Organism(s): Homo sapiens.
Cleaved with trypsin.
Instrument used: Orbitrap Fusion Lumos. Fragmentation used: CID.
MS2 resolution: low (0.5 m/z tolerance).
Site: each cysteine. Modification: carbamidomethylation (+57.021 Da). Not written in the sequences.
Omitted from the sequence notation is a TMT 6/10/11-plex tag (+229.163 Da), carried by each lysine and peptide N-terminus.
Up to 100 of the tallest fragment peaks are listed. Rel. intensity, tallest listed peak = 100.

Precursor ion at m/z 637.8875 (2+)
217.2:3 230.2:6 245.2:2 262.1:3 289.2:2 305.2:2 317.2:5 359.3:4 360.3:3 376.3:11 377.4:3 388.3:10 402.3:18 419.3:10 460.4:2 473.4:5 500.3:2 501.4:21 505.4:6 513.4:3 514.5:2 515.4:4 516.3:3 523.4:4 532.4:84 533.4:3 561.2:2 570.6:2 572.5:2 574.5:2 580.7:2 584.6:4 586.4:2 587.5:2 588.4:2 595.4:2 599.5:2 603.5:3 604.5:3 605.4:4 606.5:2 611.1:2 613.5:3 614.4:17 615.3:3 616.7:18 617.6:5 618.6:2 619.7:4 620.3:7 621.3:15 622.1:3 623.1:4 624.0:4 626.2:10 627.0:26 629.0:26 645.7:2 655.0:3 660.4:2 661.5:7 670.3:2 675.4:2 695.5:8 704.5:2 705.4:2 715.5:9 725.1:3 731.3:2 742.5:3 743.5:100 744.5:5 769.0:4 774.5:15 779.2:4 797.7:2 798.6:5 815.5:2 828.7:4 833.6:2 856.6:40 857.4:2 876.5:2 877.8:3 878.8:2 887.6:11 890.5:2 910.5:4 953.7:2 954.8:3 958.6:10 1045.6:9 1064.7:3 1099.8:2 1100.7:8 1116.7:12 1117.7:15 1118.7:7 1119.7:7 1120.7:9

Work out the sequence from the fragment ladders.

The precursor is at m/z 637.8875, its charge is 2+, and its neutral mass is 1273.760 Da.

y series, reading in from the C-terminus, initial value water plus a proton (19.018):
y ion 419.3: +400.3 = an unread stretch
y ion 532.4: +113.1 = L/I
y ion 661.5: +129.1 = E
y ion 774.5: +113.0 = L/I
y ion 887.6: +113.1 = L/I
y ion 958.6: +71.0 = A
From the end of the y ladder to the whole peptide (MH+): 316.2 = S with the terminal +229.16

Here is the b series, read from the N-terminus and starting from a proton (1.007):
b1 317.2: +316.2 = S with the terminal +229.16
b2 388.3: +71.1 = A
b3 501.4: +113.1 = L/I
b4 614.4: +113.0 = L/I
b5 743.5: +129.1 = E
b6 856.6: +113.1 = L/I
b8 1100.7: +244.1 = a gap that may be D + E, or F + P, or L/I + M, or M(+15.99) + P (this step gives no order)
Last b ion to whole peptide (MH+, less water): 156.1 = R

The steps fix SALLEL[gap 244.1]R, where a mass stands for residues that they leave open. I and L are not distinguished.

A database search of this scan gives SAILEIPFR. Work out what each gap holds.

244.1: PF, 244.121 by calculation
The peptide's calculated mass is 1273.760 Da.

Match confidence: 0.99
Marked peaks: 419.3 = y(3) | 532.4 = y(4) | 661.5 = y(5) | 774.5 = y(6) | 887.6 = y(7) | 958.6 = y(8) | 317.2 = b(1) | 388.3 = b(2) | 501.4 = b(3) | 614.4 = b(4) | 743.5 = b(5) | 856.6 = b(6) | 1100.7 = b(8) | 305.2 = y(2)-NH3 | 402.3 = y(3)-NH3 | 515.4 = y(4)-NH3 | 289.2 = a(1) | 473.4 = a(3) | 715.5 = a(5) | 629.0 = precursor-H2O++ | 533.4 = y(4) M+1 | 615.3 = b(4) M+1 | 744.5 = b(5) M+1